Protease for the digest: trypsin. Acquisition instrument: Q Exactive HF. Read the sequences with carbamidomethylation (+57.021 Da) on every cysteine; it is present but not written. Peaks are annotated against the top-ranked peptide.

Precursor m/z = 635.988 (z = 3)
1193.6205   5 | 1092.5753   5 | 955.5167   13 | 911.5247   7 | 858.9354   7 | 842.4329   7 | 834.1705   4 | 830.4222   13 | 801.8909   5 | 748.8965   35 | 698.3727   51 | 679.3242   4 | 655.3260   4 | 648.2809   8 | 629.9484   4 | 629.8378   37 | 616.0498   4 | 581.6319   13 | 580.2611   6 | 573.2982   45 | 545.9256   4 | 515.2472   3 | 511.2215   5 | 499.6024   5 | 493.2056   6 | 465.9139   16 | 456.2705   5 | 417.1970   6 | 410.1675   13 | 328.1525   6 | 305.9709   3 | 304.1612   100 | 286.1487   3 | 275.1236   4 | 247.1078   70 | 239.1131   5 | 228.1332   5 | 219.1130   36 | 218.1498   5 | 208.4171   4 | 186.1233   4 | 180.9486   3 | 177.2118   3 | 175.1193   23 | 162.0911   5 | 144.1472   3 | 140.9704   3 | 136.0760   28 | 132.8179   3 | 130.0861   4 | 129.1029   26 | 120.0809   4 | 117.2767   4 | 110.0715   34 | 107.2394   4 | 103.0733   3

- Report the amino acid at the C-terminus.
  R (arginine).

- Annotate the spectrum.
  {"175.1193": "y1 +R", "304.1612": "y2 +E", "573.2982": "y10²⁺", "629.8378": "y11²⁺ +L", "698.3727": "y12²⁺ +H", "748.8965": "y13²⁺ +T", "830.4222": "y14²⁺ +Y", "858.9354": "y15²⁺ +G", "247.1078": "b2 +[+26.0157]-YG", "410.1675": "b3 +Y", "511.2215": "b4 +T", "648.2809": "b5 +H", "801.8909": "b14²⁺", "286.1487": "y2-H2O", "493.2056": "b4-H2O", "162.0911": "a1", "219.1130": "a2", "239.1131": "int TH", "110.0715": "Imm-H", "136.0760": "Imm-Y"}

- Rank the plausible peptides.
    [+26.0157]-YGYTHLSAGELLRDER: probable, 90%